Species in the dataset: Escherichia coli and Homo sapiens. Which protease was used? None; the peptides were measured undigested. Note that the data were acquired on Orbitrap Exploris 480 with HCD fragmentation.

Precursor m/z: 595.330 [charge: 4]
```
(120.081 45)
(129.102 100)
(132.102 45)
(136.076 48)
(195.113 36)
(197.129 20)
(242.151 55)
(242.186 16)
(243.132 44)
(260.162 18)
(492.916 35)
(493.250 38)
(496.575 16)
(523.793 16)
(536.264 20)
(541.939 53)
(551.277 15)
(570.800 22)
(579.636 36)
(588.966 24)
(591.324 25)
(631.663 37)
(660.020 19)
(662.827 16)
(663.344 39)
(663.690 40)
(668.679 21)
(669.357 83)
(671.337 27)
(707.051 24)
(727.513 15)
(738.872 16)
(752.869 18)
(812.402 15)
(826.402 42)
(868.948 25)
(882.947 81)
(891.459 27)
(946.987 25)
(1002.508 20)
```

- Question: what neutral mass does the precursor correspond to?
  The neutral mass is 2377.291 Da, from (m/z − 1.00728) × 4.

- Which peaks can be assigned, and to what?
  b16 3+ 669.357; b14 2+ 882.947; y2-H2O 242.151; imm Y 136.076; y1 132.102; imm F 120.081; y2-NH3 243.132; b15 3+ 631.663; b11 2+ 671.337; b15 2+ 946.987; b14 3+ 588.966; b17 3+ 707.051; b9 2+ 570.800; y2 260.162; b12 2+ 752.869; b11-NH3 2+ 662.827; int(LK) 242.186; y6 727.513; b13 3+ 551.277

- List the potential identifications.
  1) PREDRATWKSNYFLKIIQL [firm]

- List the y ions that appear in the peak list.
  y1, y2 and y6.